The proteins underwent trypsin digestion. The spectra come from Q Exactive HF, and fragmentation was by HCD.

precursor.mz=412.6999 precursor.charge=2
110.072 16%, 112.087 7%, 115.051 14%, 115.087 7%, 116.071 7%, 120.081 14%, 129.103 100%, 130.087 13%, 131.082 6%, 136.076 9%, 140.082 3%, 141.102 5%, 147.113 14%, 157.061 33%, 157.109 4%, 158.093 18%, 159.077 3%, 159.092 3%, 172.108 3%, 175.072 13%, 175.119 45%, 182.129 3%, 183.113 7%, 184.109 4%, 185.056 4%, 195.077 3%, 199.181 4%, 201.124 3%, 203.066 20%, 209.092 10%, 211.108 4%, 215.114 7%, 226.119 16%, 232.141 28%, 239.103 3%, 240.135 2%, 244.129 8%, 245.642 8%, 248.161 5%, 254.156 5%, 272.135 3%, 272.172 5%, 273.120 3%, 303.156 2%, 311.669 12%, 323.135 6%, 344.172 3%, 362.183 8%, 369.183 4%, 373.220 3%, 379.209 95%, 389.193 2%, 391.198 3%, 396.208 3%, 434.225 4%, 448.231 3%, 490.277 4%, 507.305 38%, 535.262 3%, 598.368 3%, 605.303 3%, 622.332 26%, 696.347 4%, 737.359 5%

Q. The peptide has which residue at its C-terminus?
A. Arginine, i.e. R.

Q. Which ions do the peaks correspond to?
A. y1 (175.119) | y2 (232.141) | y3 (379.209) | y4 (507.305) | y4 2+ (254.156) | y5 (622.332) | y5 2+ (311.669) | y6 (737.359) | y6 2+ (369.183) | b2 (203.066) | y1-H2O (157.109) | y1-NH3 (158.093) | y2-NH3 (215.114) | y3-NH3 (362.183) | y4-NH3 (490.277) | y4-NH3 2+ (245.642) | y5-NH3 (605.303) | y5-NH3 2+ (303.156) | b2-H2O (185.056) | a2 (175.072) | internal-DK (244.129) | internal-DKF (391.198) | immonium R-NH3 (112.087) | immonium F (120.081)

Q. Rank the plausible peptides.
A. SDDKFGR [high, 99%]

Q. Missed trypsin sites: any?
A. Uncut after K4; total 1.